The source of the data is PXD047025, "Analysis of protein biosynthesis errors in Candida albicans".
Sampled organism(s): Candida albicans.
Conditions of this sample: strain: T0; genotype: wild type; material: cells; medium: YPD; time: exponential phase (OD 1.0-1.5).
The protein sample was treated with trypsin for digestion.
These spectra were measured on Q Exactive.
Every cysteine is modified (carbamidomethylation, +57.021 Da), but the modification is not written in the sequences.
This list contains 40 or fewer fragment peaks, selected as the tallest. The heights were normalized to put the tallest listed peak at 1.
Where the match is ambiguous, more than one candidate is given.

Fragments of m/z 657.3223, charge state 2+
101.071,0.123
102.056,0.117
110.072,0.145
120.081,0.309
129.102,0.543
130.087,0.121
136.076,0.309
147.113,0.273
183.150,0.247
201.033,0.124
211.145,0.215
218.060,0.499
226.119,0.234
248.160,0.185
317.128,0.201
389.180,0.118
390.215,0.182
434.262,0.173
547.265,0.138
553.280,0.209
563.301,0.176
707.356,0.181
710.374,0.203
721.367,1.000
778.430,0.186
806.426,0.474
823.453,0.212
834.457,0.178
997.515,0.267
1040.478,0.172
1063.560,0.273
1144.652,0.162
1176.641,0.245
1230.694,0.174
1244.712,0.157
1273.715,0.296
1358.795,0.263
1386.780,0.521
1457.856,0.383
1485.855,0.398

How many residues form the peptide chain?
11 residues in total.

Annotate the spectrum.
y1-H2O (129.102), y1-NH3 (130.087), imm(Y) (136.076), y1 (147.113), b2 (218.060), b3 (317.128), internal PAYG (389.180), y3 (390.215), y4 (553.280), y6 (721.367), y7 (834.457), y8 (997.515)

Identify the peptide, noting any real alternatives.
GCVYLPAYGWK, probability 99%
Likely co-fragmented peptide: GHRVEQVKELPLVVSNEFESVTK (4+), giving y2 (248.160), y4 (434.262), y5 (563.301), b6 (707.356), y6 (710.374), b7 (806.426), b9 (1063.560), b12 (1386.780), b13 (1485.855)